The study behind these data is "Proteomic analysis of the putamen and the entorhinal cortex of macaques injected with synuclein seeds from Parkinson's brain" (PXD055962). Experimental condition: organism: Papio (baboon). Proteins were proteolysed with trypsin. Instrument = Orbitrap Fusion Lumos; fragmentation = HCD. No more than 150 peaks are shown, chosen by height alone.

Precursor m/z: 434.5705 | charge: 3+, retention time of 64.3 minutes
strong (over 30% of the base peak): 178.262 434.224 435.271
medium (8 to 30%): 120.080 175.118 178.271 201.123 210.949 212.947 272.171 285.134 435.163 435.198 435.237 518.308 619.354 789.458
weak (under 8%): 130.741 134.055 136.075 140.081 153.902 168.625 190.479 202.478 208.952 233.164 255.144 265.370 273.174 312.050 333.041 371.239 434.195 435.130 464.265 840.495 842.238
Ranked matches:
1. DLFHVATFVPR	99%
Monoisotopic mass: 1300.6928 Da
Precursor error: -2.4 ppm
Intensity explained: 25%
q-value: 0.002
Source protein: Large ribosomal subunit protein mL38 (MRPL38, A0A096NSZ8)
Protein positions: 175-185
Neutral mass: 1300.690 Da
Peak labels:
imm. F	120.080
y1+	175.118
a2+	201.123
y2-NH3+	255.144
y2+	272.171
y2+ M+1	273.174
y3+	371.239
y4+	518.308
y5+	619.354
y7+	789.458